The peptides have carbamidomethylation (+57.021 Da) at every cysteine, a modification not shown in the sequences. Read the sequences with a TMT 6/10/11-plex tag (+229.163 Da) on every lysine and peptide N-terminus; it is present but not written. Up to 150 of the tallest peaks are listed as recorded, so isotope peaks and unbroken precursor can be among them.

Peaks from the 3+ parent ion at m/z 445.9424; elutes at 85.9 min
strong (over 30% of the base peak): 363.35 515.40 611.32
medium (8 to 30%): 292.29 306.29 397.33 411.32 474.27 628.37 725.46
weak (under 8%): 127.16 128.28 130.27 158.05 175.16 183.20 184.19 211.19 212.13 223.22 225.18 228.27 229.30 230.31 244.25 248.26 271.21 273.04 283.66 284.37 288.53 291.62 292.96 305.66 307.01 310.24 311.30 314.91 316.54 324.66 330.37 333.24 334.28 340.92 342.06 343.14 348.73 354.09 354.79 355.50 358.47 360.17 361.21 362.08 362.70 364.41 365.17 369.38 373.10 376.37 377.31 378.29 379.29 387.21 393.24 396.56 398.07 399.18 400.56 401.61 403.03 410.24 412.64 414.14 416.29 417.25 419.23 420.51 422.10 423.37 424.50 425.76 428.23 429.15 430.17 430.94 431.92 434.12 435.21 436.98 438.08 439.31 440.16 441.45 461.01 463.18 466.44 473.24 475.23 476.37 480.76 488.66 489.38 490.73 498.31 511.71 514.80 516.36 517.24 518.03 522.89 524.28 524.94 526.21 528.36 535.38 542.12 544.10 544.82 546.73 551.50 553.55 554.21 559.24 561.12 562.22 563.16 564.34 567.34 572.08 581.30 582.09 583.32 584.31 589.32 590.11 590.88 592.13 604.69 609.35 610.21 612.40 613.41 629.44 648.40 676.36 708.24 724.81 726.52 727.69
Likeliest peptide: MLHPLVQLR
Match confidence: 0.99
Also possible: none
Molecular formula: C58[13C]4H107N16[15N]O13S; Calculated mass: 1334.8060 Da; Precursor mass error: -0.4 ppm; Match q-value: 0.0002; Protein match: Ribosome biogenesis protein YTM1 (PAPYR_5382, A0ABQ8UKU6); Location: 272-280; Taxon: Paratrimastix pyriformis; Residues whose order the peaks leave open: L8-R9
Fragment annotation:
mz,ion
416.29,y3
515.40,y4
628.37,y5
725.46,y6
363.35,y6++
361.21,b1
474.27,b2
611.32,b3
411.32,b5++
461.01,b6++
524.94,b7++
583.32,a3
306.29,b3++ or y5-NH3++
362.08,b1 13C
417.25,y3 13C
475.23,b2 13C
516.36,y4 13C
612.40,b3 13C
629.44,y5 13C
726.52,y6 13C

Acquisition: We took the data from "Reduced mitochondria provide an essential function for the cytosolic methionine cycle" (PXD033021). Species of origin: Paratrimastix pyriformis. Experimental condition: material: cells; tmt channels: differential centrifugation subcellular fractions (LOPIT). The digest was prepared with trypsin. Mass spectrometer Orbitrap Fusion, fragmentation CID. Fragment masses are of low resolution, good to about 0.5 m/z.